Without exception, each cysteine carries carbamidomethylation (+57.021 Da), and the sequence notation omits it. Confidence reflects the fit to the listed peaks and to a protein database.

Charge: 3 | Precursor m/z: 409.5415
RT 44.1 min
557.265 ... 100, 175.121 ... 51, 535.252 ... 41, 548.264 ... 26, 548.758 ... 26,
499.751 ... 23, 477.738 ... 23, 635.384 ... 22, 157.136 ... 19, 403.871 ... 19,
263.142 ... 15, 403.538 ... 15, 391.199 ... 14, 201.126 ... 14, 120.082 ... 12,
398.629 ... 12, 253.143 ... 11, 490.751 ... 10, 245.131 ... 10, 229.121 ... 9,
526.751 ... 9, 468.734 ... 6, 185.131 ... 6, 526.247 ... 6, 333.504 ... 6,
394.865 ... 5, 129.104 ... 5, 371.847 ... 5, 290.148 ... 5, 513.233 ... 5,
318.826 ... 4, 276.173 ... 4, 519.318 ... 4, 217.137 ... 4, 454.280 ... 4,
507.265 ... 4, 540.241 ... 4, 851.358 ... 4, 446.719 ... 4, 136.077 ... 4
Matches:
  LDVMLN(deam)HLDR, 30%
Neutral mass: 1225.603 Da
Marked peaks: 175.121 [y1], 290.148 [y2], 499.751 [y8++], 333.504 [y8+++], 557.265 [y9++], 371.847 [y9+++], 229.121 [b2], 526.751 [b9++], 490.751 [y8-H2O++], 548.264 [y9-H2O++], 548.758 [y9-NH3++], 201.126 [a2], 403.538 [precursor-H2O+++], 403.871 [precursor-NH3+++], 217.137 [int. ML-CO], 245.131 [int. ML]

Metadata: The origin of the sample is Homo sapiens. Fragmentation = HCD.